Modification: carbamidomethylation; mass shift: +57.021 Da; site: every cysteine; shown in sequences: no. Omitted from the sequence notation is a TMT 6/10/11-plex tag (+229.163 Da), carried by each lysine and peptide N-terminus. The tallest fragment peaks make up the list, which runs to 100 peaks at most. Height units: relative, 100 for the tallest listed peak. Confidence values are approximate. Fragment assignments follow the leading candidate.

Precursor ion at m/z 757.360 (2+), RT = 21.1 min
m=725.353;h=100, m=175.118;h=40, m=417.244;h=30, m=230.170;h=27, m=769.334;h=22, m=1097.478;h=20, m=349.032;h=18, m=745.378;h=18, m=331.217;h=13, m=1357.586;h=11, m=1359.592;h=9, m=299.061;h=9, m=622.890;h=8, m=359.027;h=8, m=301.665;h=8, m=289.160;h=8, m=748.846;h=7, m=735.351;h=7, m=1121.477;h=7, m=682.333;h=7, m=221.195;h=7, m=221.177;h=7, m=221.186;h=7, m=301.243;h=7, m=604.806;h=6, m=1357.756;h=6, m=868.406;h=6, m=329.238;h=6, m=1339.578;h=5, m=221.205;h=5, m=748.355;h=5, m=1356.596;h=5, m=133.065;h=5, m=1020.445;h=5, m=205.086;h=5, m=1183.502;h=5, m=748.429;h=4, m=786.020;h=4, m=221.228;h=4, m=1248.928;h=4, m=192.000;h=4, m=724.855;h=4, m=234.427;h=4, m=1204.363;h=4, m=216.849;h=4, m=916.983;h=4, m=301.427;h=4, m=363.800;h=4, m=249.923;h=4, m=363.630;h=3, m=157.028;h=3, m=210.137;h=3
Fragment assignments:
- 175.118: y1
- 230.170: cleaved tag
- 331.217: b1
- 417.244: y3
- 745.378: y6
- 748.355: precursor-H2O²⁺
- 748.846: precursor-NH3²⁺
- 769.334: b4
- 868.406: b5
- 1020.445: y8
- 1097.478: b7
- 1183.502: y9
Best hit: TYCDVNDIER 99%
Elemental formula: C60[13C]4H101N16[15N]O23S
Share of listed intensity explained: 37%
From protein: CoB--CoM heterodisulfide reductase iron-sulfur subunit A family protein (DQK91_16370, A0A6P1ZHA7)
Neutral mass: 1512.705 Da

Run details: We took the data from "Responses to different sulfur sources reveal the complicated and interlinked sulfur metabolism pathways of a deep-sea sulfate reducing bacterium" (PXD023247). Organism of origin: Oceanidesulfovibrio marinus. Conditions of this sample: run type: fraction series; strain: CS1; material: cells. The sample was digested using trypsin. The spectra come from Q Exactive Plus, and fragmentation was by HCD.